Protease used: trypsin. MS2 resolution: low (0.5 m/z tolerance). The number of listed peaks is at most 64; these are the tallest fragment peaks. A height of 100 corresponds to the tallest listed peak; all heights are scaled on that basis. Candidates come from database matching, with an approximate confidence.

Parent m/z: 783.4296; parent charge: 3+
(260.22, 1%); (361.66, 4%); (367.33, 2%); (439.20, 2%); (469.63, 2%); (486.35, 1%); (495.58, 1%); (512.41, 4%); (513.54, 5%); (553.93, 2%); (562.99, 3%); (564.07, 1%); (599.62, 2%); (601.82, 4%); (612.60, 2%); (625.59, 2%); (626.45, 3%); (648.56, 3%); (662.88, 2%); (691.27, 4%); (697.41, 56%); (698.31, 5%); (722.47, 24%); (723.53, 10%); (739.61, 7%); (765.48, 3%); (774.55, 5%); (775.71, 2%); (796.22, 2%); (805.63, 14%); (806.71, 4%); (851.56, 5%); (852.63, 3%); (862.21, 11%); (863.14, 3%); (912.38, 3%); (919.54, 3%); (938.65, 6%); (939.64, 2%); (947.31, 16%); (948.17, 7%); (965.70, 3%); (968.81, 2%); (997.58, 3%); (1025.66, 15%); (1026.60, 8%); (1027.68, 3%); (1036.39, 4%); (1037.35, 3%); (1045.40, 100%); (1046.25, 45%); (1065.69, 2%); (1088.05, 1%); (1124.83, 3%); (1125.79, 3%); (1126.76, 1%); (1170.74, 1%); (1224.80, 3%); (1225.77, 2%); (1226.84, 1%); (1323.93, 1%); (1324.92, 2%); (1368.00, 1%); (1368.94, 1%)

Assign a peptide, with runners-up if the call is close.
MKPVGLIGNSGGIVSSEPLSHLR (firm)

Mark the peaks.
y21++: 1045.40
y21+++: 697.41
y6: 722.47
y19++: 947.31
y9: 1025.66
y17++: 862.21
y6 iso1: 723.53
y9 iso1: 1026.60
b7: 739.61
y8: 938.65
y7: 851.56
y4: 512.41
y10++: 562.99
b6: 626.45
b10: 997.58
y7 iso1: 852.63
b13: 1224.80
y10: 1124.83
y8 iso1: 939.64
b13 iso1: 1225.77
b2: 260.22
b14: 1323.93

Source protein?
FMN-dependent NADPH-azoreductase (azo1, Q50H63), residues 105 to 127 (other genes whose proteins hold it: 1).

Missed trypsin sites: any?
It has none.

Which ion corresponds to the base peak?
The peak at m/z 1045.40 is assigned to y21++, which represents the last 21 residues (PVGLIGNSGGIVSSEPLSHLR), charge 2+.

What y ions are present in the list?
y4, y6, y7, y8, y9, y10, y17, y19 and y21.